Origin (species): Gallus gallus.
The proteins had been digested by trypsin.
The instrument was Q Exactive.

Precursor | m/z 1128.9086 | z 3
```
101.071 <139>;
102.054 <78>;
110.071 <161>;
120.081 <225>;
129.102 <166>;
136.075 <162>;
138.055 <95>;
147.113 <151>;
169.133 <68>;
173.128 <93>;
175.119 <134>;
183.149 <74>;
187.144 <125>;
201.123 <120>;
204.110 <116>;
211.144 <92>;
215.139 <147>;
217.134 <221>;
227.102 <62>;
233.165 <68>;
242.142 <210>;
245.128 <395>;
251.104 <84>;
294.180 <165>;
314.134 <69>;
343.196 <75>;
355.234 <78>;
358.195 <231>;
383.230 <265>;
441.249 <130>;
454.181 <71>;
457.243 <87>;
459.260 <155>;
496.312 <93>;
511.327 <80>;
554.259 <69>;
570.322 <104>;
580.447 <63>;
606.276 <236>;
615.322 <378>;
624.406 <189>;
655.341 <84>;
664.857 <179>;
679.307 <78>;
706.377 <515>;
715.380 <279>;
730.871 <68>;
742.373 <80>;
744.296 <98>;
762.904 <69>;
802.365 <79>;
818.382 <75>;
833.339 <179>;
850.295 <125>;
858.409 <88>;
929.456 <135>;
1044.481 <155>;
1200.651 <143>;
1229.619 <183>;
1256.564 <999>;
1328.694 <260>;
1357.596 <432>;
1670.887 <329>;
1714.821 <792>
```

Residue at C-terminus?
K, that is, lysine.

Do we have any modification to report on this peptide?
No, none.

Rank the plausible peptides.
LPTALKPESYEVTLQPFLTPDDNNMYIFK
Reliability: near certain, 98%
Could also be: none

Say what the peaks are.
imm. Q (101.071); imm. E (102.054); imm. F (120.081); y1-H2O (129.102); imm. Y (136.075); y1 (147.113); int VT-CO (173.128); a2 (183.149); int TL-CO (187.144); int VT (201.123); b2 (211.144); int TL (215.139); int PF-CO (217.134); int PE (227.102); int PF (245.128); int SY (251.104); y2 (294.180); int PES (314.134); int TLQ (343.196); a4 (355.234); b4 (383.230); int PFLT (459.260); b5 (496.312); y4 (570.322); b11++ (615.322); b6 (624.406); b12++ (664.857); y11++ (679.307); b13-H2O++ (706.377); b13++ (715.380); y7 (929.456); y8 (1044.481); b11 (1229.619); y10 (1256.564); b12 (1328.694); y11 (1357.596); b15 (1670.887); y14 (1714.821)

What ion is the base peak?
The peak at m/z 1256.564 is assigned to y10, which represents the last 10 residues (PDDNNMYIFK), charge 1+.